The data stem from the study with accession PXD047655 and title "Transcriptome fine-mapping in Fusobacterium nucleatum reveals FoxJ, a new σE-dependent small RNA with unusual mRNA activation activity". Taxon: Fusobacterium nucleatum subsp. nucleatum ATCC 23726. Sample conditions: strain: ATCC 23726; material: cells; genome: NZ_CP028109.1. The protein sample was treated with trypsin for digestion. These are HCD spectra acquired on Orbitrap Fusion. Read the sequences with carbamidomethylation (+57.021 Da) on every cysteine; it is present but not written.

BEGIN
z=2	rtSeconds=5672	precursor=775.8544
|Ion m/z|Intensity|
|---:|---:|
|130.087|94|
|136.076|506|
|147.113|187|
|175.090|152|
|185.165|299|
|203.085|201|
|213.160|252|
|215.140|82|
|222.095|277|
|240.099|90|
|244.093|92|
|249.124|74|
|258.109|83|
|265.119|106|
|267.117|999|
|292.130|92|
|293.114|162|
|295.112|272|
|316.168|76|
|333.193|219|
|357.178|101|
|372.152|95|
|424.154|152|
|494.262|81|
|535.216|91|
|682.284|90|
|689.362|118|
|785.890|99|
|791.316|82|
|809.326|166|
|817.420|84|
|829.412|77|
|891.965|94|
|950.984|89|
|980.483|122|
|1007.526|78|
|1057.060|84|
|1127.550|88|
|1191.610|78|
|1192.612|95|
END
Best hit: MYEFYQNEIWK
Chance of being right: 0.99
Other possibilities: none
Modifications: none; Monoisotopic mass: 1549.6912 Da; Share of listed intensity explained: 58%; Bonds covered: 7 of 10; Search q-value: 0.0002; Protein: Glycosyltransferase (HMPREF0397_0555, D5RBH0); Residues: 129-139; Species: Fusobacterium nucleatum
Annotation: 130.087 y1-NH3, 136.076 Y immonium, 147.113 y1, 244.093 internal NE, 265.119 internal YE-CO, 267.117 a2, 292.130 internal YQ, 293.114 internal YE, 295.112 b2, 316.168 y2-NH3, 333.193 y2, 357.178 internal NEI, 372.152 internal QNE, 424.154 b3, 535.216 internal YQNE, 689.362 y5, 817.420 y6, 980.483 y7, 1127.550 y8